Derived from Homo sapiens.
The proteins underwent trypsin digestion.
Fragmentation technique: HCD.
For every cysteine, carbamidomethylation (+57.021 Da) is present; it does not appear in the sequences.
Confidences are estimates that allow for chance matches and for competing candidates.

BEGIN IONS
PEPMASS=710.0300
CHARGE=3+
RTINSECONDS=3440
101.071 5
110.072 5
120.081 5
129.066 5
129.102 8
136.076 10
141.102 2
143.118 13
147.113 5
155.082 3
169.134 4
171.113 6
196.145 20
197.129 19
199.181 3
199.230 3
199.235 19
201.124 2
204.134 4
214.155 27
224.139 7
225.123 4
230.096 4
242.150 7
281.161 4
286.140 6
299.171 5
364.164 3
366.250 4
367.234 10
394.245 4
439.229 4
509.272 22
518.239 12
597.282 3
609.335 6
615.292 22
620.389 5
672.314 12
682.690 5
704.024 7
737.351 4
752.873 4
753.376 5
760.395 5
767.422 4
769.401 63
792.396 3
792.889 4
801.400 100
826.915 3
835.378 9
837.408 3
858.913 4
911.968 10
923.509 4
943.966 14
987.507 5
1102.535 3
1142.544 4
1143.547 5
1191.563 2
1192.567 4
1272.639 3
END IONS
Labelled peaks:
147.113 → y_1 +K
204.134 → y_2 +G
364.164 → y_3 +C
518.239 → y_5 +PG
615.292 → y_6 +P
672.314 → y_7 +G
835.378 → y_8 +Y
752.873 → y_14++
801.400 → y_15++ +P
858.913 → y_16++ +D
943.966 → y_18++ +GI
242.150 → b_2 +QI
299.171 → b_3 +G
129.102 → y_1-H2O
769.401 → y_15-CH4SO++
792.889 → y_15-NH3++
826.915 → y_16-CH4SO++
911.968 → y_18-CH4SO++
224.139 → b_2-H2O
225.123 → b_2-NH3
281.161 → b_3-H2O
394.245 → b_4-H2O
509.272 → b_5-H2O
101.071 → a_1
214.155 → a_2
704.024 → p-H2O+++
143.118 → internal IG-CO
155.082 → internal GP
171.113 → internal IG
286.140 → internal GID
620.389 → internal PPRGVL
136.076 → imm. Y
753.376 → y_14++ 13C
Putative peptide: QIGIDPPRGVLM[+15.9949]YGPPGCGK
Certainty: very strong, 99%
Formula: C93H150N26O27S2
Monoisotopic mass: 2127.0605 Da
Error: +3.6 ppm
Intensity explained: 71%
Backbone bonds with an ion: 12 of 19
From protein: 26S proteasome regulatory subunit 6B (PSMC4, P43686)
Protein positions: 193-212
Species: Homo sapiens
Observed mass: 2127.068 Da